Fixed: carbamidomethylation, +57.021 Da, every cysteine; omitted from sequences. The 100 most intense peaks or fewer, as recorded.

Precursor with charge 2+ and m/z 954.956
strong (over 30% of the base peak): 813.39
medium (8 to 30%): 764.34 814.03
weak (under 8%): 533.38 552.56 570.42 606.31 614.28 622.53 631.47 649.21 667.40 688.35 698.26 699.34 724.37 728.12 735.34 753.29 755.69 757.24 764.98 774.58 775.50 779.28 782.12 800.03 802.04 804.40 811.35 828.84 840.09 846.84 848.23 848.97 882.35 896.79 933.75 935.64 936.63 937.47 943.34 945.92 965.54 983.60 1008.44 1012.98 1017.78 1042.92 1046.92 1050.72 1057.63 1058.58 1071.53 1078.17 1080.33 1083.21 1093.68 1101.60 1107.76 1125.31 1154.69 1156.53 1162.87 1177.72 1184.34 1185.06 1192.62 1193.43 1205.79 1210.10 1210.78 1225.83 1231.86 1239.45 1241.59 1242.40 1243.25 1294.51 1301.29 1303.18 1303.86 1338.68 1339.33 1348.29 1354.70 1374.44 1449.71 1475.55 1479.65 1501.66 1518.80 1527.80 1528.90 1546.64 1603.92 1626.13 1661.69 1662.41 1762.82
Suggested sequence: VLAPPGGGS[Phospho]QIVFGDADTK
P(correct): 98%
Alternative assignments: n/a
PTMs: phosphorylation on S9
Calculated monoisotopic mass: 1907.9030 Da
Bonds covered: 4 of 18
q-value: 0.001
Assignments: 606.31 -> y6+ | 753.29 -> y7+ | 764.34 -> y16-H3PO4++ | 800.03 -> y17-H3PO4++ | 804.40 -> y16-H2O++ | 813.39 -> y16++ | 945.92 -> precursor-H2O++ | 1058.58 -> b12-H3PO4+ | 1156.53 -> b12+ | 1661.69 -> b17+

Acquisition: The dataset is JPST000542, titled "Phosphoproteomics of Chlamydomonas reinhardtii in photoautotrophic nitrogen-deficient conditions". Experimental condition: organism: Chlamydomonas reinhardtii; material: cells; genotype: wild type; medium: photoautotrophic, nitrogen-deficient, air with 5% CO2. Proteins were digested with trypsin. The data come from LTQ Orbitrap. Fragments were measured at unit resolution, so match them within 0.5 m/z.